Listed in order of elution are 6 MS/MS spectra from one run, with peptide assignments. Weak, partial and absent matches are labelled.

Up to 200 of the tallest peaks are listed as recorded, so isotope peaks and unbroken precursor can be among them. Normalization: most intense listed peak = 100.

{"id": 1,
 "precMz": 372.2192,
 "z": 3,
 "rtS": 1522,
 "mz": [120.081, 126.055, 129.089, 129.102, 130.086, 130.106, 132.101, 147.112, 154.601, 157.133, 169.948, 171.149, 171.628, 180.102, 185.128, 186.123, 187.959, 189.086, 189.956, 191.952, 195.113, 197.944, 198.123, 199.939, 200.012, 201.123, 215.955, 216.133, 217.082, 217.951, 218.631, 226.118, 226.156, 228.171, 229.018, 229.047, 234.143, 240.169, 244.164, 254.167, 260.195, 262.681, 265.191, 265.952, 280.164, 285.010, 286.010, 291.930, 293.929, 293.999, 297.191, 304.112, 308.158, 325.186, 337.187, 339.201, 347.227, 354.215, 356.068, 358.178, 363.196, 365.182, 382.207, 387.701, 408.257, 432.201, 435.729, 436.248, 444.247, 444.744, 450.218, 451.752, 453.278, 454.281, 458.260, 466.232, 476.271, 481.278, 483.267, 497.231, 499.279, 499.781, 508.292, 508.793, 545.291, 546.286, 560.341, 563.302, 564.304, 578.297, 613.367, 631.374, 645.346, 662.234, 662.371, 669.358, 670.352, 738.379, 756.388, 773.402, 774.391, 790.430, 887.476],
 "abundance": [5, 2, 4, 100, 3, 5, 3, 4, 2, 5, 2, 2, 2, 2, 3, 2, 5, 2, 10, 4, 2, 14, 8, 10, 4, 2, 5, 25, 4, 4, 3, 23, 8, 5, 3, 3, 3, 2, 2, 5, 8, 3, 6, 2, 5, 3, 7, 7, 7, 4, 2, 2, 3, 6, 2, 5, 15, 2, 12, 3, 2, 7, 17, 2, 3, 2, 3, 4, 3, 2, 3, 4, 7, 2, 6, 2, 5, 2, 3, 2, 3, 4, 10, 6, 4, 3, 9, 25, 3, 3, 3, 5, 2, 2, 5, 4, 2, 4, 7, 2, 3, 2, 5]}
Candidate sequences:
1. VKPQVSESKL - 0.99
Interpreted peaks:
  563.302 y5
  347.227 y3
  508.292 y9++
  260.195 y2
  453.278 b4
  325.186 int. PQV
  508.793 y9++ isotope
  458.260 y4-H2O
  887.476 y8
  228.171 b2
  476.271 y4
  662.371 y6
  436.248 b4-NH3
  499.781 y9-NH3++
  545.291 y5-H2O
  564.304 y5 isotope
  132.101 y1
  435.729 y8-NH3++
  546.286 y5-NH3
  444.247 y8++
  483.267 b9-H2O++
  499.279 y9-H2O++
  218.631 b4-NH3++
  454.281 b4 isotope
  354.215 int. KPQ
  790.430 y7
  645.346 y6-NH3
  444.744 y8++ isotope
  304.112 int. SES
  773.402 y7-NH3
  154.601 b3-NH3++

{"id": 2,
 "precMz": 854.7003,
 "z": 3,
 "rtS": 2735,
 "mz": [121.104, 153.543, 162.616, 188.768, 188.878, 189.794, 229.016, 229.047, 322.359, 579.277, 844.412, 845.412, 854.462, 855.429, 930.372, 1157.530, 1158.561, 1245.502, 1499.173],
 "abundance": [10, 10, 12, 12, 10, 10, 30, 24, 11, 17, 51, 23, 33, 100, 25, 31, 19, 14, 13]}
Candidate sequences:
1. ISHTDSSSDLSDC[Carbamidomethyl]PSEPLSDEQR - 0.60
Interpreted peaks:
  844.412 y7
  1157.530 y10
  930.372 b9
  845.412 y7 isotope
  579.277 y10++
  1245.502 b12

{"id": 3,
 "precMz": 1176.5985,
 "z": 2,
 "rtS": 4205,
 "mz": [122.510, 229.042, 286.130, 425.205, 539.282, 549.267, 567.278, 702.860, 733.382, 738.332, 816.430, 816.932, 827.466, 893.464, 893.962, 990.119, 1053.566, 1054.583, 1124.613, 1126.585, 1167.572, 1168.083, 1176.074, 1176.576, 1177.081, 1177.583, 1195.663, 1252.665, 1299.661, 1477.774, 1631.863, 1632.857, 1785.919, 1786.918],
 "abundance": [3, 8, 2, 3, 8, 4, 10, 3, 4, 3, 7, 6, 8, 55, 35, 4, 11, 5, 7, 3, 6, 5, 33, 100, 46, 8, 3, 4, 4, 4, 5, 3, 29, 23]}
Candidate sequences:
1. TPDGPVPGPGPQGAAPEPLGASVQR - 0.90
Interpreted peaks:
  893.464 y19++
  893.962 y19++ isotope
  1785.919 y19
  1786.918 y19 isotope
  1053.566 y10
  567.278 b6
  539.282 a6
  827.466 y8
  816.430 y17++
  1124.613 y11
  816.932 y17++ isotope
  1631.863 y17
  1477.774 y15
  1252.665 y13
  549.267 b6-H2O
  1632.857 y17 isotope
  1195.663 y12

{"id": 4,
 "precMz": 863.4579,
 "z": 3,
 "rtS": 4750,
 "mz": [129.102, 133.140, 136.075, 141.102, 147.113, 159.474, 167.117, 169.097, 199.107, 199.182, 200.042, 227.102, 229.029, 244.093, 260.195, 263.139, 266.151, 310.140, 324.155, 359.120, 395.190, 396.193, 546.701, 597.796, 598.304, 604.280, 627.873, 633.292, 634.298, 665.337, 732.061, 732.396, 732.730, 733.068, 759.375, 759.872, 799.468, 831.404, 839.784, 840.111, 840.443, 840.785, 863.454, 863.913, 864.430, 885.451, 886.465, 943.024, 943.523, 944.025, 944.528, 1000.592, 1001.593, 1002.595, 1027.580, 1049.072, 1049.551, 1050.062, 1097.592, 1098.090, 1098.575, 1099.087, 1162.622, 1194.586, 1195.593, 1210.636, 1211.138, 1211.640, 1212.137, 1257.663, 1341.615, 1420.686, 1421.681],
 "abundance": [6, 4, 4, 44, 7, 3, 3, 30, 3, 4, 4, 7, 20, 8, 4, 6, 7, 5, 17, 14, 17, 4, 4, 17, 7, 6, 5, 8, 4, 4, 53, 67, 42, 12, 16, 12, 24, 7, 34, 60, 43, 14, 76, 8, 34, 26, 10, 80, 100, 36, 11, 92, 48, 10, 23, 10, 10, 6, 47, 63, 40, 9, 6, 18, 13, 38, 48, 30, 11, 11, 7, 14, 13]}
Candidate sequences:
1. APPEPPDPGAPRPPPDPGPLPLPGPR - 0.60
Interpreted peaks:
  943.523 y19++ isotope
  1000.592 y10
  943.024 y19++
  863.454 p+++
  1098.090 y22++ isotope
  840.111 y25+++ isotope
  1001.593 y10 isotope
  1211.138 y24++ isotope
  1097.592 y22++
  141.102 a2
  840.443 y25+++ 2nd isotope
  1210.636 y24++
  944.025 y19++ 2nd isotope
  839.784 y25+++
  1211.640 y24++ 2nd isotope
  169.097 b2
  395.190 b4
  324.155 int. PPE
  840.785 y25+++ 3rd isotope
  1212.137 y24++ 3rd isotope
  944.528 y19++ 3rd isotope
  1049.072 y21++
  1002.595 y10 2nd isotope
  633.292 int. PPEPPD
  227.102 int. PE
  266.151 b3
  310.140 int. PPD
  634.298 int. PPEPPD isotope
  396.193 b4 isotope
  199.107 int. PE-CO

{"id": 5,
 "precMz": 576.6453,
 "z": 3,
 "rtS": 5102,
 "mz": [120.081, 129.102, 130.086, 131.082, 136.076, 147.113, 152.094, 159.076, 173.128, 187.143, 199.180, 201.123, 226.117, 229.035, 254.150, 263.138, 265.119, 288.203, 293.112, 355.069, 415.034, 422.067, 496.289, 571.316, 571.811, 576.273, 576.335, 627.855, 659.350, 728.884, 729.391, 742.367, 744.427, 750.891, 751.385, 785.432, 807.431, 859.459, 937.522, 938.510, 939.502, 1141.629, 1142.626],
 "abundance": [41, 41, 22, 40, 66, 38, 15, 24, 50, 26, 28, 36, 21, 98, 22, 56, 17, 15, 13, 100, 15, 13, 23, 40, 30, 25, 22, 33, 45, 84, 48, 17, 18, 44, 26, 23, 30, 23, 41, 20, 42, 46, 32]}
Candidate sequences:
1. ASLSDIGFGKLETYVK - 0.90
Interpreted peaks:
  728.884 y13++
  136.076 Y immonium
  729.391 y13++ isotope
  1141.629 y10
  120.081 F immonium
  129.102 y1-H2O
  937.522 y8
  131.082 a2
  571.316 y10++
  147.113 y1
  627.855 y11++
  1142.626 y10 isotope
  159.076 b2
  785.432 y14++
  254.150 b3-H2O
  130.086 y1-NH3

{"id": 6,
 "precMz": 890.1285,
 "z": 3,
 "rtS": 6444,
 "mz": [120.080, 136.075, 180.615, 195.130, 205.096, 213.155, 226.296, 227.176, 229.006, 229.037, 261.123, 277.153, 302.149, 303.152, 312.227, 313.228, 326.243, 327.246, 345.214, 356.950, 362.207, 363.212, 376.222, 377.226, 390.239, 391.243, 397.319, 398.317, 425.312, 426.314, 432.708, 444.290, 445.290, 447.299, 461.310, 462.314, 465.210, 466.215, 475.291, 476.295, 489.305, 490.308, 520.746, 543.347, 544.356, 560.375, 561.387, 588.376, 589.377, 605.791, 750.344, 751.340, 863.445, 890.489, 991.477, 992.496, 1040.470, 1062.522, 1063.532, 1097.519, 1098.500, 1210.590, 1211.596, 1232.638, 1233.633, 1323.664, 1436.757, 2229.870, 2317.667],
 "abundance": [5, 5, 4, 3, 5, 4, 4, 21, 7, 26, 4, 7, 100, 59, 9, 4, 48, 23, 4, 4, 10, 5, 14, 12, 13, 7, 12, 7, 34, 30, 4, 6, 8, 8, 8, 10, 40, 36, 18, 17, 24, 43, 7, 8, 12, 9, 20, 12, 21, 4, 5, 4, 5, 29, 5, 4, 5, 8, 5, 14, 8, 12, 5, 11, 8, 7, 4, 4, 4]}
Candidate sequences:
1. HVSMDQGTLAGILIGLAQLNC[Carbamidomethyl]SELK - 0.90
Interpreted peaks:
  1097.519 b11
  1210.590 b12
  1232.638 y11
  1062.522 y9
  1233.633 y11 isotope
  1323.664 b13
  520.746 b10++
  863.445 y7
  1040.470 b10
  991.477 y8
  750.344 y6
  1211.596 b12 isotope
  1063.532 y9 isotope
  751.340 y6 isotope
  605.791 b12++
  1436.757 b14

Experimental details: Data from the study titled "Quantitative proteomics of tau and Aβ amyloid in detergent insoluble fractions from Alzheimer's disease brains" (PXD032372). Species sampled: Homo sapiens. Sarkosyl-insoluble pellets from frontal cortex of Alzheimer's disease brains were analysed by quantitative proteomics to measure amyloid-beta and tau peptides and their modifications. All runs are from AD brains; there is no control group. Sample details: material: frontal cortex; clinical group: Alzheimer's disease. Digestion of the proteins employed trypsin. The peptide ions were fragmented by HCD; the mass spectrometer was Orbitrap Eclipse.